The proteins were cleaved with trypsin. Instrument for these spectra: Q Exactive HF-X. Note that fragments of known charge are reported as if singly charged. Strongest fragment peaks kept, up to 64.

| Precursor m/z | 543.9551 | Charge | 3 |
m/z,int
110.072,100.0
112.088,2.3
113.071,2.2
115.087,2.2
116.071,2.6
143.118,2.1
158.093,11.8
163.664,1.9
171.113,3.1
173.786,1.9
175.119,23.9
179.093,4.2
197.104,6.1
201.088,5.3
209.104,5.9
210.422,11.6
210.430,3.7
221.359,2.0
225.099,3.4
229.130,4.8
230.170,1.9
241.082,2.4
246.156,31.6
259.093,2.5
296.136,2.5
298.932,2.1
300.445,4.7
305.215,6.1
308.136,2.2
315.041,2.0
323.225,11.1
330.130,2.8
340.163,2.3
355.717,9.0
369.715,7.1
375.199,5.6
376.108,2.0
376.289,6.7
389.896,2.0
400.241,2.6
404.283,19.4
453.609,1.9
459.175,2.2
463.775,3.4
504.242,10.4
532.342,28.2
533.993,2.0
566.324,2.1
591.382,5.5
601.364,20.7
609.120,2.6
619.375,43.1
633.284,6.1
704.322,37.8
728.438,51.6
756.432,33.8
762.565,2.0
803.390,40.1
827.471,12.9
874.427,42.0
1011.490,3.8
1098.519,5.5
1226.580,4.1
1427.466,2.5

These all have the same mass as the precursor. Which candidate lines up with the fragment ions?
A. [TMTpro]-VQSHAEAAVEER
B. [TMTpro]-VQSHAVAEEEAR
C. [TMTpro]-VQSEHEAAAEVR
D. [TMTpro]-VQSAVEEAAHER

Answer: B
The counts of b and y ions that match are 11 for A, 17 for B, 7 for C and 7 for D.

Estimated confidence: near certain, 99%
Peak assignments:
Imm-H	110.072
a4	728.438
b3	619.375
y8	874.427
y7	803.390
y6	704.322
b4	756.432
y2	246.156
b2	532.342
y1	175.119
b3-H2O	601.364
b1	404.283
b5	827.471
y1-NH3	158.093
y4	504.242
b4-H2O²⁺	369.715
a1	376.289
internal-SH-CO	197.104
tag ion	305.215
y5	633.284
internal-HA	209.104
y3	375.199
a3	591.382
y10	1098.519
internal-AE	201.088
y2-NH3	229.130
y11	1226.580
y9	1011.490
b6²⁺	463.775
internal-SH	225.099
internal-AV	171.113
internal-AEE	330.130
internal-SHA	296.136
internal-EE	259.093
internal-EE-H2O	241.082
Imm-R-NH3	112.088
internal-AEEE	459.175
internal-AV-CO	143.118